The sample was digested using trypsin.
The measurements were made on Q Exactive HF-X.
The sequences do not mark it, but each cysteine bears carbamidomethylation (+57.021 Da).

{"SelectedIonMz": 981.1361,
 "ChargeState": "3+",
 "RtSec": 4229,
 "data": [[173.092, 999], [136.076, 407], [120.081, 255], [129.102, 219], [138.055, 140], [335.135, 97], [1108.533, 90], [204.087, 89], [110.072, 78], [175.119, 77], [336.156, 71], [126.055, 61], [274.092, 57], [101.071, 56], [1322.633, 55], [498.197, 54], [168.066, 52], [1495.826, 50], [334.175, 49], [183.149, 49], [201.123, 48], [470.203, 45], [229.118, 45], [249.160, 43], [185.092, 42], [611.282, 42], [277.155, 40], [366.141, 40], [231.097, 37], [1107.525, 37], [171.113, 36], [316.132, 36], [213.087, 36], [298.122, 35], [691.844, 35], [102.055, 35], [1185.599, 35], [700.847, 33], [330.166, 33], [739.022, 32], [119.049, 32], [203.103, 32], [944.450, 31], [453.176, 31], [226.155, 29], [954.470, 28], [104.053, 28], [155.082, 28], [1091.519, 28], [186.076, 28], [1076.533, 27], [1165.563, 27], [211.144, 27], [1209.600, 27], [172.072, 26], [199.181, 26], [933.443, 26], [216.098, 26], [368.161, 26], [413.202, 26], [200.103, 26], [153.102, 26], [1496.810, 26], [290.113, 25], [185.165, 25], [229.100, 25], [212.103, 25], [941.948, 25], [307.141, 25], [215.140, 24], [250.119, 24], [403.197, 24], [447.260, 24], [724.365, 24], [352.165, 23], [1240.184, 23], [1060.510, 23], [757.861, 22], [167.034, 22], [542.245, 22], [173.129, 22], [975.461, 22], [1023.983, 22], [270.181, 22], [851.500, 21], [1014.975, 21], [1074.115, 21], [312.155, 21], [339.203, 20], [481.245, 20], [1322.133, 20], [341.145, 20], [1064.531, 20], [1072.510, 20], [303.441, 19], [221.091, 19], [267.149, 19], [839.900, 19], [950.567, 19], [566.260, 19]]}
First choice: LDTTETEKGPIQSMFFGYLLYGNYPG, 90%
Error: -0.9 ppm; Intensity explained: 58%; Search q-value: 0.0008
Peak labels:
173.09  y(2)
336.16  y(3)
1076.53  y(19) 2+
229.12  b(2)
330.17  b(3)
975.46  b(9)
1072.51  b(10)
1185.60  b(11)
700.85  b(13) 2+
839.90  b(15) 2+
941.95  b(17) 2+
155.08  y(2)-H2O
312.16  b(3)-H2O
413.20  b(4)-H2O
542.25  b(5)-H2O
691.84  b(13)-H2O 2+
757.86  b(14)-NH3 2+
933.44  b(17)-NH3 2+
1014.98  b(18)-NH3 2+
201.12  a(2)
172.07  int GN
183.15  int PI-CO
185.09  int TT-H2O
203.10  int TT
211.14  int PI
213.09  int TE-H2O
216.10  int QS
221.09  int GY
231.10  int TE
249.16  int YL-CO
277.16  int YL
334.18  int GYL
335.14  int YGN
339.20  int PIQ
352.17  int FFG
368.16  int FGY
447.26  int GYLL
481.25  int FGYL
498.20  int YGNY
101.07  imm. Q
102.06  imm. E
104.05  imm. M
120.08  imm. F
136.08  imm. Y